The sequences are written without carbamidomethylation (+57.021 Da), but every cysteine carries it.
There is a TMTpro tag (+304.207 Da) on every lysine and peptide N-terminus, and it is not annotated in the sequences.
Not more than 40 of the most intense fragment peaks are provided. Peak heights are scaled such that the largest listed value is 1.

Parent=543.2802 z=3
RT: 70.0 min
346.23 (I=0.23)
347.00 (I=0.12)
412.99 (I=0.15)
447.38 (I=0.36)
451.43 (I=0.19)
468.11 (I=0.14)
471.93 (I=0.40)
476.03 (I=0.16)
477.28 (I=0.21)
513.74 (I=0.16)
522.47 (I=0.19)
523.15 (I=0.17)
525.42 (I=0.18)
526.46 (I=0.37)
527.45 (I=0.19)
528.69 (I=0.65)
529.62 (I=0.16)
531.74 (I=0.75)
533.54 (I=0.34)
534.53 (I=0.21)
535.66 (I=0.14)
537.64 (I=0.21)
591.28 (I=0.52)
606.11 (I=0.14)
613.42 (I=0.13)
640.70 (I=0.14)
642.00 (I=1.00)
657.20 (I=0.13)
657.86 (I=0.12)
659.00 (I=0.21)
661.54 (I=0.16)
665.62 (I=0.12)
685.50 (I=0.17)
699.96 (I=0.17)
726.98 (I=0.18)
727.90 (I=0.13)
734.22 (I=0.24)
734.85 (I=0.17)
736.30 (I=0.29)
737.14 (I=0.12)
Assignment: VEGSFEDLTGNR (90%)
Modifications: only the fixed ones
Elemental formula: C63[13C]7H111N17[15N]2O25
Monoisotopic mass: 1626.8174 Da
Source protein: Mannose-binding protein C (Mbl2, P41317)
Protein's organism: Mus musculus
Order taken from the database: V1-E2, G3-E6, D7-L8, G10-R12
Interpreted peaks:
346.23: y3
447.38: y4
477.28: b6++
533.54: b2
537.64: precursor-H2O+++
591.28: b8++
642.00: b9++

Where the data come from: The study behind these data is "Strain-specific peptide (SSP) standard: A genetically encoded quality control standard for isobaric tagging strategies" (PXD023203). The biological source of the sample is Mus musculus. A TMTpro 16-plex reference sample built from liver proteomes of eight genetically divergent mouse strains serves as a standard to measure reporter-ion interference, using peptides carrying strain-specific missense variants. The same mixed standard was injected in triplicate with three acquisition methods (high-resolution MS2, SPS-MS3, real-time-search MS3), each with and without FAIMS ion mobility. Experimental condition: material: liver; mixed channels: liver from 8 mouse strains (129S1/SvImJ, A/J, C57BL/6J, CAST/EiJ, NOD/ShiLtJ, NZO/HlLtJ, PWK/PhJ, WSB/EiJ). Peptides were generated by digestion with trypsin. Tandem mass spectra were obtained on Orbitrap Eclipse by means of CID fragmentation. Fragment m/z values are accurate only to about 0.5.